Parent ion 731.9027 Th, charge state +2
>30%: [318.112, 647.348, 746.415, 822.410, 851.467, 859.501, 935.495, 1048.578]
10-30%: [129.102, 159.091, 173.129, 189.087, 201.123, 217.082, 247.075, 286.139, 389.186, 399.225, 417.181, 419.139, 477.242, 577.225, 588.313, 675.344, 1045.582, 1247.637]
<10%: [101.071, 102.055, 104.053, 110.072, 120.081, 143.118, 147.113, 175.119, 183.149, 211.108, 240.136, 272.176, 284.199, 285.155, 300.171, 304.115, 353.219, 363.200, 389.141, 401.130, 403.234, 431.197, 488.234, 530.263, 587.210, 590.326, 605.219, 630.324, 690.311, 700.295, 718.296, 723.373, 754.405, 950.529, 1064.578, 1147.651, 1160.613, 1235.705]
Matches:
  DIGINVPPVTFYK (favoured)
Fragment annotation: 120.081 imm. F; 129.102 y1-H2O; 147.113 y1; 201.123 a2; 211.108 b2-H2O; 286.139 b3; 399.225 b4; 754.405 y6; 851.467 y7; 950.529 y8; 1064.578 y9

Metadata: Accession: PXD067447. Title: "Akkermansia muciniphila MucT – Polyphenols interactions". Origin (species): Akkermansia muciniphila ATCC BAA-835. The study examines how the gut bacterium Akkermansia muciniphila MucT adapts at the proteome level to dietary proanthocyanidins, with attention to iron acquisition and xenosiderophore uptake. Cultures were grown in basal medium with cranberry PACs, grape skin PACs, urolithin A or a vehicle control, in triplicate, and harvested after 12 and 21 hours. The sample: strain: MucT (ATCC BAA-835); material: cells; medium: basal medium; treatment: vehicle control; time: 21 h. The protease used was trypsin. Instrument: Orbitrap Exploris 480; fragmentation: HCD.